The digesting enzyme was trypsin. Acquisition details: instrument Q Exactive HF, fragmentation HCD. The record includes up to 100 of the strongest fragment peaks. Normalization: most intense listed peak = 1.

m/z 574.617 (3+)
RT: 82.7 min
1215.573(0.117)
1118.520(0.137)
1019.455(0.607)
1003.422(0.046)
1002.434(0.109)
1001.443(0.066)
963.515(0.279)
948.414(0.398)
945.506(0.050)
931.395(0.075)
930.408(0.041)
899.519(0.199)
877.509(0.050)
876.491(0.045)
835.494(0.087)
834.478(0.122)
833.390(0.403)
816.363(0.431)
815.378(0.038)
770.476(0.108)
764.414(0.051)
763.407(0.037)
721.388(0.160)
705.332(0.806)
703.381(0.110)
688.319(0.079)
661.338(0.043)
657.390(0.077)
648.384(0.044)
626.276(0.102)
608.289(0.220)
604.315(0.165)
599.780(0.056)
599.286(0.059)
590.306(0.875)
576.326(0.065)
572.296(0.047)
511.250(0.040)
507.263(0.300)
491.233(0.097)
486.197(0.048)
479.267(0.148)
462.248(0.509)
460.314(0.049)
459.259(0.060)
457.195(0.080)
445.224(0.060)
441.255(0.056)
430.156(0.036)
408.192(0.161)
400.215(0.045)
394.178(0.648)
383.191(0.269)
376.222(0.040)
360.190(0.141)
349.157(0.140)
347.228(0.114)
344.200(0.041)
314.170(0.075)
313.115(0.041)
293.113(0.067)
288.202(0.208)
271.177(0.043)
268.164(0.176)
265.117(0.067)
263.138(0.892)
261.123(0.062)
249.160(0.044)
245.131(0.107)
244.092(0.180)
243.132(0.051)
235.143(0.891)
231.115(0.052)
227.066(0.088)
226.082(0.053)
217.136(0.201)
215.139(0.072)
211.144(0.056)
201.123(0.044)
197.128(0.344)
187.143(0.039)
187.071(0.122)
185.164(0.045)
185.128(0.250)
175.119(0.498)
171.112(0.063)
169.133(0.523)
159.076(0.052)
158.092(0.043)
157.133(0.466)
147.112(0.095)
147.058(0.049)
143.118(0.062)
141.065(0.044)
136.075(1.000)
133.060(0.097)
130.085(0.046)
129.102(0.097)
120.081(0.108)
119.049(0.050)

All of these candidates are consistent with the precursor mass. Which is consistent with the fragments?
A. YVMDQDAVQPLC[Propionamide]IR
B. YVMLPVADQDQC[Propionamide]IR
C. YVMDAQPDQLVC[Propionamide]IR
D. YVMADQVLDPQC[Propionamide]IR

B, which is YVMLPVADQDQC[Propionamide]IR.

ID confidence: almost certain
Fragment matches: 136.075: imm(Y), 263.138: b2, 235.143: a2, 590.306: y4, 705.332: y5, 394.178: b3, 1019.455: y8, 169.133: internal PV-CO, 462.248: y3, 175.119: y1, 816.363: y6-NH3, 833.390: y6, 948.414: y7, 197.128: internal PV, 507.263: b4, 383.191: internal PVAD, 608.289: y10 2+, 288.202: y2, 244.092: internal DQ, 268.164: internal PVA, 604.315: b5, 408.192: y6-H2O 2+, 479.267: a4, 1118.520: y9, 187.071: internal AD, 1215.573: y10, 703.381: b6, 1002.434: y8-NH3, 245.131: b2-H2O, 626.276: internal PVADQD, 931.395: y7-NH3, 1001.443: y8-H2O, 171.112: internal VA, 143.118: internal VA-CO, 445.224: y3-NH3, 599.286: y10-H2O 2+, 211.144: internal LP, 599.780: y10-NH3 2+, 159.076: internal AD-CO, 231.115: internal VM, 572.296: y4-H2O, 158.092: y1-NH3, 271.177: y2-NH3, 344.200: internal VML, 930.408: y7-H2O, 511.250: internal PVADQ, 815.378: y6-H2O, 430.156: internal ADQD